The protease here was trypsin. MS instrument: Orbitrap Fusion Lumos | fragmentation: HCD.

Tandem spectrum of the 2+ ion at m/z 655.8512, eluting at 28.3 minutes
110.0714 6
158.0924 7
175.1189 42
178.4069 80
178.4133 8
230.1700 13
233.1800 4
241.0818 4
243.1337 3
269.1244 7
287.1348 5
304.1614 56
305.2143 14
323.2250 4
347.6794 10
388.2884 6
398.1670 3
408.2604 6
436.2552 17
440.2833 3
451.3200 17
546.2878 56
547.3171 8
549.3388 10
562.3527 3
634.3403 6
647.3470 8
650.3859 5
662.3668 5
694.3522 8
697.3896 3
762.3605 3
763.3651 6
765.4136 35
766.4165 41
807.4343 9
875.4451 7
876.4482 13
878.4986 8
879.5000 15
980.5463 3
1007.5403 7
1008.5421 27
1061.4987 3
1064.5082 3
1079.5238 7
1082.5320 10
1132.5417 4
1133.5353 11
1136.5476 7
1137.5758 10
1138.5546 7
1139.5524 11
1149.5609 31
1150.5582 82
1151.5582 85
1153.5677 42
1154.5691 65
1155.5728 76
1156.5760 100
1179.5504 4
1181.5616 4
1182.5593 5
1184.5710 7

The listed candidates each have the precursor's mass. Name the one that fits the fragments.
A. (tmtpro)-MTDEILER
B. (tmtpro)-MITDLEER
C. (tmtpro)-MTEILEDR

The peptide is (tmtpro)-MITDLEER (B). Counting the matched b and y ions gives 5 for A, 11 for B and 3 for C.

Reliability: secure, 99%
Assignments:
y4	546.2878
y2	304.1614
y1	175.1189
b4	765.4136
b1	436.2552
cleaved tag	305.2143
b2	549.3388
b5	878.4986
y7	875.4451
y1-NH3	158.0924
b6	1007.5403
a1	408.2604
y2-NH3	287.1348
b3	650.3859
y6	762.3605